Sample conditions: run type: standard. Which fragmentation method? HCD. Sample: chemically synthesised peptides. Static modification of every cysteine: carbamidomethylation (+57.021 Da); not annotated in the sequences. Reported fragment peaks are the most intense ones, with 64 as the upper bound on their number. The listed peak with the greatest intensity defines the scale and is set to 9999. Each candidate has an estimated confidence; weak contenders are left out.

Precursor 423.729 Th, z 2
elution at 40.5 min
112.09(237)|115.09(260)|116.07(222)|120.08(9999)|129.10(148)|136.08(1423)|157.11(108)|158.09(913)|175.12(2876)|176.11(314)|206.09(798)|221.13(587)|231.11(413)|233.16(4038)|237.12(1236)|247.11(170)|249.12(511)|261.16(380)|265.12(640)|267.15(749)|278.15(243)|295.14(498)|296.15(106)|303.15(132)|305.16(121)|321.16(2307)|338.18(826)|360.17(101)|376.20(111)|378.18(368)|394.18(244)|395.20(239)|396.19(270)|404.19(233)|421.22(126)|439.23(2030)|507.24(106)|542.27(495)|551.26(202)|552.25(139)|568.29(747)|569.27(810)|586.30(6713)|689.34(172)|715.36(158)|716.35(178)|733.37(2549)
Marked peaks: 175.12 = y(1) +R, 338.18 = y(2) +Y, 439.23 = y(3) +T, 586.30 = y(4) +F, 733.37 = y(5) +F, 261.16 = b(2) +LF, 157.11 = y(1)-H2O, 158.09 = y(1)-NH3, 321.16 = y(2)-NH3, 421.22 = y(3)-H2O, 568.29 = y(4)-H2O, 569.27 = y(4)-NH3, 715.36 = y(5)-H2O, 233.16 = a(2), 221.13 = internal FT-CO, 231.11 = internal FT-H2O, 237.12 = internal TY-CO, 247.11 = internal TY-H2O, 249.12 = internal FT, 265.12 = internal TY, 267.15 = internal FF-CO, 295.14 = internal FF, 378.18 = internal FFT-H2O, 396.19 = internal FFT, 112.09 = imm R-NH3, 120.08 = imm F, 136.08 = imm Y
Peptide candidates:
1. LFFTYR (99%)
PTMs: none
Molecular formula: C43H59N9O9
Observed mass: 845.443 Da